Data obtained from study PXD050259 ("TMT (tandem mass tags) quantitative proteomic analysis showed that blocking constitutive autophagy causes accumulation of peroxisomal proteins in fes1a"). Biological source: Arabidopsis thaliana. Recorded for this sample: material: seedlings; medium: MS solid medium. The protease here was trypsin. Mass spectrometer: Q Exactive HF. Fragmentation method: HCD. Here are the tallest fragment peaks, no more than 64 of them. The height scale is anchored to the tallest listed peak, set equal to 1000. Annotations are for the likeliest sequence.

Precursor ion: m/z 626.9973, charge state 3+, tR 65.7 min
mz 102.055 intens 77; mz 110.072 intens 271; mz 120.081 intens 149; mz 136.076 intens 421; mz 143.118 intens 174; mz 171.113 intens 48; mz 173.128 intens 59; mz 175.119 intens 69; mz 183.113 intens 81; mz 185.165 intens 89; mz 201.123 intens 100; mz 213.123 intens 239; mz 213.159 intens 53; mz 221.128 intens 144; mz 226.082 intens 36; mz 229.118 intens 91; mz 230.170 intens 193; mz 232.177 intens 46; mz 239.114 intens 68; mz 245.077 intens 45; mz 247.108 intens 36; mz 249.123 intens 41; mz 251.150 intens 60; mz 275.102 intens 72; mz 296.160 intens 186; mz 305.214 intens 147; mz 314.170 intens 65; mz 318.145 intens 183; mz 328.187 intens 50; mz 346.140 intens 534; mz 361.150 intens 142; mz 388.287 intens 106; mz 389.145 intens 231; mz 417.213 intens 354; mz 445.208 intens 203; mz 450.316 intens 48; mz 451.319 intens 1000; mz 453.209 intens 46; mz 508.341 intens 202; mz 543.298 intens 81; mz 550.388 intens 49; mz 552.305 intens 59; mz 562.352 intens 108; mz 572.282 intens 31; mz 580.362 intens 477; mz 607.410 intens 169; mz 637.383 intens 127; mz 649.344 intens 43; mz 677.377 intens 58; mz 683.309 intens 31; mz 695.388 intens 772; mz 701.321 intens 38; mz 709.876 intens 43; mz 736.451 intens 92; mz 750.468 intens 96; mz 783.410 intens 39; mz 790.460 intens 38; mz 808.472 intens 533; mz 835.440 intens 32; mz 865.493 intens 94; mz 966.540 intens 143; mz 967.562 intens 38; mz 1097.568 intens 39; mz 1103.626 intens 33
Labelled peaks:
mz,ion
451.319,y1 +K[TMTpro]
550.388,y2 +V
607.410,y3 +G
736.451,y4 +E
865.493,y5 +E
966.540,y6 +T
552.305,y7++ +H
709.876,y10++ +SDL
783.410,y11++ +F
213.123,b2 +[Acetyl]-AV
314.170,b3 +T
543.298,y7-H2O++
296.160,b3-H2O
453.209,int(SDLH)
102.055,immonium E
110.072,immonium H
120.081,immonium F
305.214,tag ion
Interpretation: [Acetyl]-AVTFSDLHTEEGVK[TMTpro]
Chance of being right: 0.99
Monoisotopic mass: 1877.9695 Da; Mass error: +0.3 ppm